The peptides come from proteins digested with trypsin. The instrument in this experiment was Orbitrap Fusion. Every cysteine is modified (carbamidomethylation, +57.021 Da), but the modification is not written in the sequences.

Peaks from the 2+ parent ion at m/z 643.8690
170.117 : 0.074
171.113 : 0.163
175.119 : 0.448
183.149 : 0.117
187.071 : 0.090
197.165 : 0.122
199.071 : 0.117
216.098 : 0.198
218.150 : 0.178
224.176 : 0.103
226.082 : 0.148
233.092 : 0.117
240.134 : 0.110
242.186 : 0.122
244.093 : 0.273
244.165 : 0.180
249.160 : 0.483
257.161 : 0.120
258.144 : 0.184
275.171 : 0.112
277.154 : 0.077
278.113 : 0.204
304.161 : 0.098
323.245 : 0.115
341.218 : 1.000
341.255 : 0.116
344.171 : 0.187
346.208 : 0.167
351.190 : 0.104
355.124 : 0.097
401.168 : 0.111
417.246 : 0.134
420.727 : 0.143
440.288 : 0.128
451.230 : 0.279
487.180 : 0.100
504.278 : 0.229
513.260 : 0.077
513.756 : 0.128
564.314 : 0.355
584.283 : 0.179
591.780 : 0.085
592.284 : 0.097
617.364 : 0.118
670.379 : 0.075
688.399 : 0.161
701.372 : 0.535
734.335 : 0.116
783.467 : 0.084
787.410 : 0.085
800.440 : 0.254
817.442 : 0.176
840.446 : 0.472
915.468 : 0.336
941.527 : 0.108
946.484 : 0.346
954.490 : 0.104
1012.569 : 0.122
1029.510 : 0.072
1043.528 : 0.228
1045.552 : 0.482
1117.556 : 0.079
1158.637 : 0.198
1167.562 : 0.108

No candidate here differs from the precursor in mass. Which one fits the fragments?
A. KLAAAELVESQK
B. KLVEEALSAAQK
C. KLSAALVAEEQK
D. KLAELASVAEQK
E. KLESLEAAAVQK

B
Tally of matched b and y ions: 5 for A, 16 for B, 5 for C, 5 for D and 5 for E.

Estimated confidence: 0.99
Annotated peaks: y10 1045.552; y9 946.484; y5 504.278; y11 1158.637; y2-NH3 258.144; y8 817.442; y3 346.208; y7 688.399; y4 417.246; b2 242.186; b10 1012.569; y2-H2O 257.161; y6 617.364; b3 341.255; b3-H2O 323.245; y2 275.171; b9 941.527; b2-H2O 224.176; b7 783.467; b6 670.379
Another precursor seems to contribute: AVYNPTSDVPPK, charge 2, m/z 644.33; its peaks: b2 171.113; y2 244.165; y3 341.218; y4 440.288; y8 840.446; y9 954.490; y10 1117.556